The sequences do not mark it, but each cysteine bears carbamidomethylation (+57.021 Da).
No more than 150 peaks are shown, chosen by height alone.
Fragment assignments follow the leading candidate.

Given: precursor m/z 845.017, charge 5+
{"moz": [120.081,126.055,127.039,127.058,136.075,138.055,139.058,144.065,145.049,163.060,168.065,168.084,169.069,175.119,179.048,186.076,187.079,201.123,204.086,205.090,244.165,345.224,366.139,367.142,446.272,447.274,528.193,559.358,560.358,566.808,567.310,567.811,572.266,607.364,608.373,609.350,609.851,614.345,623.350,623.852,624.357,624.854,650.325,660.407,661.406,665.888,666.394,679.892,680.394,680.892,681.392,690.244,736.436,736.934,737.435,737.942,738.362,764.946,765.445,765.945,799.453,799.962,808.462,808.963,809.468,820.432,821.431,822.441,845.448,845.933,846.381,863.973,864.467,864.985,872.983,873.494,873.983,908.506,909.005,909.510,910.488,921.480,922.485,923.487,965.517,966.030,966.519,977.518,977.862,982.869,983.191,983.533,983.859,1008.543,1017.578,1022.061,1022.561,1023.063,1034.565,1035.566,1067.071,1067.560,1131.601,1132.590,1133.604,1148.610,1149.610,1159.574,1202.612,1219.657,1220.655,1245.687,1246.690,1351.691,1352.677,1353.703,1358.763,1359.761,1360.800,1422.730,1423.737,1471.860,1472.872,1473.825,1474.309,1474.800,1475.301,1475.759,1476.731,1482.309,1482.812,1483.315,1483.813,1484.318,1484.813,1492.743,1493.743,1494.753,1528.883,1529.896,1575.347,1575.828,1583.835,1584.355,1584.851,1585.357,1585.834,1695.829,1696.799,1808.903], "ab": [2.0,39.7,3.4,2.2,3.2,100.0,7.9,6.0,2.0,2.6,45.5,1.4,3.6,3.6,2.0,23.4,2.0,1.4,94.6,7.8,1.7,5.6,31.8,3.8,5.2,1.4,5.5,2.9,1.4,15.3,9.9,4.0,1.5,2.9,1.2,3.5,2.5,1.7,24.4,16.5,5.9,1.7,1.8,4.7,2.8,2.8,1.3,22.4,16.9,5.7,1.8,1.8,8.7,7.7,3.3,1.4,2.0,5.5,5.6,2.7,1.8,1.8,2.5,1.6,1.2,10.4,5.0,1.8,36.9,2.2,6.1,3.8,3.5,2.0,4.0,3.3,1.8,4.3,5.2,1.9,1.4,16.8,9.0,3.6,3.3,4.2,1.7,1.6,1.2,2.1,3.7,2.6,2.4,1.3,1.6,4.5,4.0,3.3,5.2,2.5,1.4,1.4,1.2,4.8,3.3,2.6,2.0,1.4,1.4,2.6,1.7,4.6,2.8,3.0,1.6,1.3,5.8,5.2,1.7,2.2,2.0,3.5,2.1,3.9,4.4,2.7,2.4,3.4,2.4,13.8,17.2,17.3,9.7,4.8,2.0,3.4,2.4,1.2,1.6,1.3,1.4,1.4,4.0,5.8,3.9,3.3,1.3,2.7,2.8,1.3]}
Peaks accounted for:
mz,ion
138.055,oxonium HexNAc fragment
139.058,oxonium HexNAc fragment 13C
144.065,oxonium HexNAc fragment
168.065,oxonium HexNAc-2H2O
169.069,oxonium HexNAc-2H2O 13C
175.119,y1
186.076,oxonium HexNAc-H2O
187.079,oxonium HexNAc-H2O 13C
201.123,b2
204.086,oxonium HexNAc
205.090,oxonium HexNAc 13C
345.224,y3
366.139,oxonium HexHexNAc
367.142,oxonium HexHexNAc 13C
446.272,y4
447.274,y4 13C
528.193,oxonium Hex2HexNAc
559.358,y5
560.358,y5 13C
566.808,b10++
567.310,b10++ 13C
567.811,b10++ 13C2
607.364,b5
614.345,b11-H2O++
623.350,b11++
623.852,b11++ 13C
624.357,b11++ 13C2
624.854,b11++ 13C3
660.407,y6
661.406,y6 13C
679.892,b12++
680.394,b12++ 13C
680.892,b12++ 13C2
681.392,b12++ 13C3
736.436,b13++
736.934,b13++ 13C
737.435,b13++ 13C2
737.942,b13++ 13C3
738.362,y14-NH3++
764.946,b14++
765.445,b14++ 13C
765.945,b14++ 13C2
799.453,b15-H2O++
799.962,b15-H2O++ 13C
808.462,b15++
808.963,b15++ 13C
809.468,b15++ 13C2
820.432,y7
821.431,y7 13C
822.441,y7 13C2
863.973,b16-H2O++
864.467,b16-H2O++ 13C
872.983,b16++
908.506,b17++
909.005,b17++ 13C
909.510,b17++ 13C2
921.480,y8
922.485,y8 13C
923.487,y8 13C2
965.517,b18++
1017.578,b9
1022.061,b19++
1022.561,b19++ 13C
1023.063,b19++ 13C2
1034.565,y9
1035.566,y9 13C
1148.610,y10
1149.610,y10 13C
1202.612,y11-NH3
1219.657,y11
1220.655,y11 13C
1245.687,b11
1246.690,b11 13C
1358.763,b12
1359.761,b12 13C
1471.860,b13
1472.872,b13 13C
1482.309,Y0++
1482.812,Y0++ 13C
1483.315,Y0++ 13C2
1483.813,Y0++ 13C3
1492.743,y14
1493.743,y14 13C
1494.753,y14 13C2
1528.883,b14
1529.896,b14 13C
1583.835,Y1++
Proposed peptide: LSLHRPALEDLLLGSEAN(+1257.45)LTCTLTGLR
P(correct): 0.90
Mods: an N-glycan of composition HexNAc3Hex4 on N18; Formula: C176H298N40O76S; Explained intensity: 76%; Precursor neutral mass: 4220.049 Da; Residues whose order the peaks leave open: L1-S2, L3-R5, P6-E9, G25-L26

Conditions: The biological material was derived from Homo sapiens. Sample conditions: material: L-PRF conditioned medium; extract: conditioned medium, 3 kDa ultrafiltration. Enzyme used for proteolysis: trypsin. Data were collected with HCD fragmentation on LTQ Orbitrap Elite.